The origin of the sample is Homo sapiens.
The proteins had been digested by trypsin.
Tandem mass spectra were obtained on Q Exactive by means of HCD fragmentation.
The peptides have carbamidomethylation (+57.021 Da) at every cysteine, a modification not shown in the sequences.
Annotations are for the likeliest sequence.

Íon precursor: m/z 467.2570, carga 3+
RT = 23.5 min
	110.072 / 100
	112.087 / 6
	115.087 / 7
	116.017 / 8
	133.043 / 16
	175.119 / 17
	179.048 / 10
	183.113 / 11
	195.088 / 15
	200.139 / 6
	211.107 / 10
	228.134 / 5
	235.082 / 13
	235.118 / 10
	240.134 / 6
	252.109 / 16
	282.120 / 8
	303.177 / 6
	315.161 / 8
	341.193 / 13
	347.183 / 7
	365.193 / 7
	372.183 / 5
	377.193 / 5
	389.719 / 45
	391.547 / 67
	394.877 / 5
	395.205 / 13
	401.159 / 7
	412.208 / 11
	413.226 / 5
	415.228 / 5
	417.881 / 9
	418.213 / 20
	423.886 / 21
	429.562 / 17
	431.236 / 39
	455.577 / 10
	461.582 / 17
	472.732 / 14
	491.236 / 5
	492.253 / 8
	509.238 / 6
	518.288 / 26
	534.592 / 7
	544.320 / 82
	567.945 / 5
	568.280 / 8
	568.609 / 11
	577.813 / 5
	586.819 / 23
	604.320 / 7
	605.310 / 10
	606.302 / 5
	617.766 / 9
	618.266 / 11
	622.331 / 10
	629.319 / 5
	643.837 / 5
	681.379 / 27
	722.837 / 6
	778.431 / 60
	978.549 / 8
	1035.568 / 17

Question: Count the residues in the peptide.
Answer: 12 amino acid residues.

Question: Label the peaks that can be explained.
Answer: imm H = 110.07, y4 = 544.32, y10+++ = 391.55, y6 = 778.43, y6++ = 389.72, y3 = 431.24, y5 = 681.38, y9++ = 518.29, y10++ = 586.82, y11+++ = 429.56, parent-NH3+++ = 461.58, y1 = 175.12, y9 = 1035.57, int. NH = 252.11, int. HG = 195.09, int. HGSL = 395.21, y5++ = 341.19, b6 = 622.33, int. PH = 235.12, b6-NH3 = 605.31, b2-NH3 = 211.11, y8 = 978.55, int. HGS = 282.12, b3-H2O = 347.18, b6-H2O = 604.32, b3 = 365.19, imm R-NH3 = 112.09, a2 = 200.14, y2 = 303.18, b2 = 228.13, y11++ = 643.84, y10-H2O++ = 577.81, b5-H2O = 491.24, y3-H2O = 413.23

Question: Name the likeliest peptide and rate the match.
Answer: INHGSLPHLQQR (99%)